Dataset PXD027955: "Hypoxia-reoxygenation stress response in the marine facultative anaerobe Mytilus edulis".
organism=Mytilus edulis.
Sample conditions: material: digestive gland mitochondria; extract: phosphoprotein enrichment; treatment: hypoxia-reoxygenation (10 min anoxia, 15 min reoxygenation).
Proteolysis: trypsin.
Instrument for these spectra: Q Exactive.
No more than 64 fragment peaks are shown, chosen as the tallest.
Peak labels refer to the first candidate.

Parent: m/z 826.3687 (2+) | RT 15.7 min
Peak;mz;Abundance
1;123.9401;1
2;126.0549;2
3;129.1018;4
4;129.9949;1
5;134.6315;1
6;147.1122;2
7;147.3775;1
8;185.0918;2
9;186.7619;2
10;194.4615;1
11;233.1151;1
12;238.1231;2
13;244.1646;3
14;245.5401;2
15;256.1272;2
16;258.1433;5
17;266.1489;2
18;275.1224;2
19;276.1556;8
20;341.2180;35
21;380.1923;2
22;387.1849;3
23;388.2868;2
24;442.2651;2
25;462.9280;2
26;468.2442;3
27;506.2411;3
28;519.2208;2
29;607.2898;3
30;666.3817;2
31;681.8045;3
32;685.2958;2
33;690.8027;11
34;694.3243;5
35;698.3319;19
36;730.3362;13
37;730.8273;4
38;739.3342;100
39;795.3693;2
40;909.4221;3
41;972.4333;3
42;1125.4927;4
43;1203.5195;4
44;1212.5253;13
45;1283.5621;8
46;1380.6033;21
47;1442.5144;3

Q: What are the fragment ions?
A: y1 (147.1122); y2 (276.1556); y4 (506.2411); y5 (607.2898); y6 (694.3243); y7 (795.3693); y8 (909.4221); y10 (1125.4927); y11 (1212.5253); y12 (1283.5621); y13 (1380.6033); y13++ (690.8027); y14++ (739.3342); y1-H2O (129.1018); y2-H2O (258.1433); y3-H2O (387.1849); y13-H2O++ (681.8045); y14-H2O++ (730.3362); y14-NH3++ (730.8273); SP internal (185.0918); PAS internal (256.1272); PPA internal (266.1489)

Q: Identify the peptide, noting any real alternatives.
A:
- SSPPASSENTSTTEEK: 99%

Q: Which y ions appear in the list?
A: y1, y2, y4, y5, y6, y7, y8, y10, y11, y12, y13 and y14.

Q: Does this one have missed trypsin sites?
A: None.

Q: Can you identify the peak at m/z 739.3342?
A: What appears at m/z 739.3342 is y14++, namely the last 14 residues (PPASSENTSTTEEK), charge 2+.

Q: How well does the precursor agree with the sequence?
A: The calculated m/z equals 826.3683; accordingly, the error equals +0.5 ppm.